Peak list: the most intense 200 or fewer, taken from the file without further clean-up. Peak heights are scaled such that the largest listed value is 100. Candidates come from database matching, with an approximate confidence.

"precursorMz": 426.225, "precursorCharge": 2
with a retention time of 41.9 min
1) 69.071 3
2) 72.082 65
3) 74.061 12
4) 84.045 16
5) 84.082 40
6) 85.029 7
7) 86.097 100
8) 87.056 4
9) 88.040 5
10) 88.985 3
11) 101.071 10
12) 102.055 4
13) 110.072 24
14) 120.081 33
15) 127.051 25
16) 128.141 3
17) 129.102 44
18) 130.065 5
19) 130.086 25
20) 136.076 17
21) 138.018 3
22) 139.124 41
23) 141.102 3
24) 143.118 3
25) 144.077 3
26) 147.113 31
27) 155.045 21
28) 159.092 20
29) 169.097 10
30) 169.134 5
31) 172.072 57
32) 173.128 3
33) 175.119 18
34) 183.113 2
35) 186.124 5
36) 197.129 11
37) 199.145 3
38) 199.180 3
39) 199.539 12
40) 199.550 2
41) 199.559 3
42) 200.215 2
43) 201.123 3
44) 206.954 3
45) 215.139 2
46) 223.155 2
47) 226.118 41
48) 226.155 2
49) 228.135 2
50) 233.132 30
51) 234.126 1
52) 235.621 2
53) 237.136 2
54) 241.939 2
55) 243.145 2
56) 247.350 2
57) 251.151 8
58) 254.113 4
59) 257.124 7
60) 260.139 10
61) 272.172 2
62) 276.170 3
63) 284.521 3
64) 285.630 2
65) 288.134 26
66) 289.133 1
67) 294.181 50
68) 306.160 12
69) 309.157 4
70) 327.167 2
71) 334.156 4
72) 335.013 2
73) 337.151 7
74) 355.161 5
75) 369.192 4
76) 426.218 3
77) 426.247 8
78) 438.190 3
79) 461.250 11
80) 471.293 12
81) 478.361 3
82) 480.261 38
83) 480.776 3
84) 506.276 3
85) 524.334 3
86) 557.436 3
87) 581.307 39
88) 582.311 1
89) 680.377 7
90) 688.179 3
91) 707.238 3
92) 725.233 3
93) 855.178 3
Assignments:
147.113  y1
294.181  y2
480.261  y3
581.307  y4
680.377  y5
172.072  b2
129.102  y1-18
130.086  y1-17
276.170  y2-18
155.045  b2-17
254.113  b3-17
355.161  b4-17
144.077  a2
243.145  a3
72.082  imm V
74.061  imm T
84.082  imm K-17
87.056  imm N
120.081  imm F
159.092  imm W
582.311  y4 isotope
Potential peptides:
1) GNVTWFK (99%)
Modified residues: none; Elemental formula: C41H58N10O10; Explained intensity: 46%; Bond coverage: 5 of 6; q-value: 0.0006; Stretches of unproven order: G1-N2

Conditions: Species of origin: Schistosoma mansoni. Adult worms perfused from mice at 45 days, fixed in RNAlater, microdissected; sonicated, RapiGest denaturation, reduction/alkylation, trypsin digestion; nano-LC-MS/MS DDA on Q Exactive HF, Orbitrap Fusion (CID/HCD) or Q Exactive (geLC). The peptides result from digestion with trypsin.